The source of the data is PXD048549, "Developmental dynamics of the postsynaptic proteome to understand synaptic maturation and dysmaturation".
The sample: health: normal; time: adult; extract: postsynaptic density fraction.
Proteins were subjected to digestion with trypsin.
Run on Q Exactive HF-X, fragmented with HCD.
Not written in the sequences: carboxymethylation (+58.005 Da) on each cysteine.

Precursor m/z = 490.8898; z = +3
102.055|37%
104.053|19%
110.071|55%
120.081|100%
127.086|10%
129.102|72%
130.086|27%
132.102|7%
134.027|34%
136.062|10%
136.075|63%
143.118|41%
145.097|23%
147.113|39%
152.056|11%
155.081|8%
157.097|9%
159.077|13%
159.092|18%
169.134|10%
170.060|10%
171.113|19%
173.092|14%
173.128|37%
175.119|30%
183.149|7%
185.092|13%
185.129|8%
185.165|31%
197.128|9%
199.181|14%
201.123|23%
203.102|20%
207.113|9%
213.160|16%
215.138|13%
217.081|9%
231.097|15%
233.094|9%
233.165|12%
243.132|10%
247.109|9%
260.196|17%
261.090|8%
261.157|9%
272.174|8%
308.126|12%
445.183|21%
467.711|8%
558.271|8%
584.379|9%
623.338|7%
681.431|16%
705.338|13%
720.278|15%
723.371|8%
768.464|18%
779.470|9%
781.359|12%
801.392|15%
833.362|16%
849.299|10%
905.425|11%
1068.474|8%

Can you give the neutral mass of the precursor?
By the relation M = (m/z − 1.00728) × 3, M is 1469.648 Da.

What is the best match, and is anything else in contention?
- ATTEYAEFLHCK (confident)

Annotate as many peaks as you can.
147.113,y1
308.126,y2
445.183,y3
558.271,y4
705.338,y5
905.425,y7
1068.474,y8
173.092,b2
129.102,y1-H2O
130.086,y1-NH3
155.081,b2-H2O
145.097,a2
102.055,Imm-E
110.071,Imm-H
120.081,Imm-F
136.075,Imm-Y

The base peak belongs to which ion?
For m/z 120.081, the assignment is Imm-F: the immonium ion of phenylalanine.

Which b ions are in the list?
b2.